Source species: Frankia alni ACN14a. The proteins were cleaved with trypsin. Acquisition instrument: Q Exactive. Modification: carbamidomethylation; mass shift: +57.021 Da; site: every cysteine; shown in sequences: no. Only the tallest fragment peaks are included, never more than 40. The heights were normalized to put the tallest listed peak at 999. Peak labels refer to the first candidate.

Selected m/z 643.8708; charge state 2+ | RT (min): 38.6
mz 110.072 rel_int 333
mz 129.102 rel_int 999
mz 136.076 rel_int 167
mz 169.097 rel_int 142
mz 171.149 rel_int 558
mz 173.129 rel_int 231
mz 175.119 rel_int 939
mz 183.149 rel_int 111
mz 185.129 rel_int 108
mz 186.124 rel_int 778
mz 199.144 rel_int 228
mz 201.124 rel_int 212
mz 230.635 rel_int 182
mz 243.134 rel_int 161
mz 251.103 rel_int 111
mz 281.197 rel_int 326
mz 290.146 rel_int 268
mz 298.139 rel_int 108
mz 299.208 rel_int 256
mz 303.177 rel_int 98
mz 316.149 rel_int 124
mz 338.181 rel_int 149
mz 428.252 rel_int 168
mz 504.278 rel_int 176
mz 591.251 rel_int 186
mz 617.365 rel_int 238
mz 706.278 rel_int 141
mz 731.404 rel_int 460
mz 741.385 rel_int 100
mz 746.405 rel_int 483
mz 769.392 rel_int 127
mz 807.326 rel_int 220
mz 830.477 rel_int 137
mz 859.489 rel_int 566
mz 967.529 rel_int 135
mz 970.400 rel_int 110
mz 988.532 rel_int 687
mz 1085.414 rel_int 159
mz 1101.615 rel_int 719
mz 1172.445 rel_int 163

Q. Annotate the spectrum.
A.
m/z 175.12: y1
m/z 504.28: y4
m/z 617.37: y5
m/z 746.41: y6
m/z 859.49: y7
m/z 988.53: y8
m/z 1101.62: y9
m/z 186.12: b2
m/z 299.21: b3
m/z 428.25: b4
m/z 169.10: b2-NH3
m/z 281.20: b3-H2O
m/z 173.13: internal TV-CO
m/z 201.12: internal TV
m/z 243.13: internal LE

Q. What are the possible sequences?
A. GKLEIELTVER (99%)

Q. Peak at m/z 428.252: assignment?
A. The peak at m/z 428.252 belongs to b4, i.e. the first 4 residues (GKLE), charge 1+.

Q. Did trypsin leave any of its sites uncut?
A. Missed cleavages: 1; C-terminal to K2.

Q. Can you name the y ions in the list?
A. y1, y4, y5, y6, y7, y8 and y9.